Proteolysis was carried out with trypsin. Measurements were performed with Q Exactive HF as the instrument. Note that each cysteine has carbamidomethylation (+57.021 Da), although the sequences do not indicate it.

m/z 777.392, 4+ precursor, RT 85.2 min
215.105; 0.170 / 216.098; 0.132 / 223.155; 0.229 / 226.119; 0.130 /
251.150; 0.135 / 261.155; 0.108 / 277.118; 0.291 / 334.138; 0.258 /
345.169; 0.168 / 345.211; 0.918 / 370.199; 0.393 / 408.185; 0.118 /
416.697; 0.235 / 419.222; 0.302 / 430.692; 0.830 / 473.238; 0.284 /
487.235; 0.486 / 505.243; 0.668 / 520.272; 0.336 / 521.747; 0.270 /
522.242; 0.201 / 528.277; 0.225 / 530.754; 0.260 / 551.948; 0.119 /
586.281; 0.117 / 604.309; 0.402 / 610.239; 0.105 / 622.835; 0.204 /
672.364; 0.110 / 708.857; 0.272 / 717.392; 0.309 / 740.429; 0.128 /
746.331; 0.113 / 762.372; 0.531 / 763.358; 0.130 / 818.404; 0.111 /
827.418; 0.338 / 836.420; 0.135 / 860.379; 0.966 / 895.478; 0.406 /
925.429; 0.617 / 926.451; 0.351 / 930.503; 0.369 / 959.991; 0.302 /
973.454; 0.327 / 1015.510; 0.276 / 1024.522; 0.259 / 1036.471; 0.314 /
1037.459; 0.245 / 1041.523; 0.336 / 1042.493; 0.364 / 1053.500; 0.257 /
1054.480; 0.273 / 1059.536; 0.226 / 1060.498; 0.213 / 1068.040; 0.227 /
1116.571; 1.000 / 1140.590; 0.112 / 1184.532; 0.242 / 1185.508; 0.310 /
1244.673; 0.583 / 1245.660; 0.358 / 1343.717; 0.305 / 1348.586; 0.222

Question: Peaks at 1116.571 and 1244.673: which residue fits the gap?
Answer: The match is lysine (K): gap 128.102, residue mass 128.095.

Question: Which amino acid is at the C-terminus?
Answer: Lysine, symbol K.

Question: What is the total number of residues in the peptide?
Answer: A total of 28 residues.

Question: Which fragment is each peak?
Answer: 216.098 (internal SQ) | 223.155 (a2) | 251.150 (b2) | 277.118 (internal FE) | 334.138 (internal EGF) | 345.211 (y3) | 370.199 (b3-H2O) | 430.692 (b7^2+) | 487.235 (b8^2+) | 505.243 (y4) | 521.747 (b9-H2O^2+) | 522.242 (b9-NH3^2+) | 530.754 (b9^2+) | 604.309 (y5) | 622.835 (y12^2+) | 672.364 (y13^2+) | 717.392 (y6) | 746.331 (b6) | 860.379 (b7) | 895.478 (y17^2+) | 930.503 (y9) | 959.991 (y18^2+) | 973.454 (b8) | 1015.510 (b18-H2O^2+) | 1041.523 (y10-H2O) | 1042.493 (b9-H2O) | 1059.536 (y10) | 1060.498 (b9) | 1116.571 (y11) | 1244.673 (y12) | 1343.717 (y13)

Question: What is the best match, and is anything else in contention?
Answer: HIHWDGNLSQEGFEIVKGEGGVIVCPTK, probability 99%